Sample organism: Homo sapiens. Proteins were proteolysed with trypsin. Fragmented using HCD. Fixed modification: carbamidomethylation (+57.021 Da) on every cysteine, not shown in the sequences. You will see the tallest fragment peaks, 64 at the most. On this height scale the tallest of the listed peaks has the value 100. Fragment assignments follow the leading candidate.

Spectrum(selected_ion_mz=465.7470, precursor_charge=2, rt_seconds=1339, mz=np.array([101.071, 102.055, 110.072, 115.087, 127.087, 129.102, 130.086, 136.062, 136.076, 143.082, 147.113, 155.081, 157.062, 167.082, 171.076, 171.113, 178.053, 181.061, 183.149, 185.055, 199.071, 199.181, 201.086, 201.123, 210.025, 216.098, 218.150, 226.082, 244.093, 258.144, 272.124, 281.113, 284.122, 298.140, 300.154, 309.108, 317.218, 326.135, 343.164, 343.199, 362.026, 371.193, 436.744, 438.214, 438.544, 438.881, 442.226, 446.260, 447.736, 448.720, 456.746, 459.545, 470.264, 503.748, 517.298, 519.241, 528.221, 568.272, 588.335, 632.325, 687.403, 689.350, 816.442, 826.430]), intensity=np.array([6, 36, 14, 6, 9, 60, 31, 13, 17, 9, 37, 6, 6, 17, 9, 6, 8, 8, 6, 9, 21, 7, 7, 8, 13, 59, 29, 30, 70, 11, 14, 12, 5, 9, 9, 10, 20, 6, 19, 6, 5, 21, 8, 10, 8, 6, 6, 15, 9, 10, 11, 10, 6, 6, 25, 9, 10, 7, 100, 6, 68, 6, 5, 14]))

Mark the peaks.
102.055	imm(E)
115.087	internal-AA-CO
129.102	y1-H2O
130.086	y1-NH3
143.082	internal-AA
147.113	y1
171.113	internal-VA
201.086	internal-AE
201.123	y2-NH3
216.098	a2
218.150	y2
226.082	b2-H2O
244.093	b2
272.124	internal-AAE
300.154	internal-EVA
317.218	y3
326.135	b3-NH3
343.164	b3
371.193	internal-EVAA
446.260	y4
456.746	precursor-H2O²⁺
517.298	y5
588.335	y6
687.403	y7
816.442	y8

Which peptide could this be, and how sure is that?
NEVAAEVAK
Chance of being right: 99%

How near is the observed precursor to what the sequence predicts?
Calculated m/z 465.7482 implies an error of -2.5 ppm.

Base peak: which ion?
m/z 588.335 corresponds to y6, i.e. the last 6 residues (AAEVAK), charge 1+.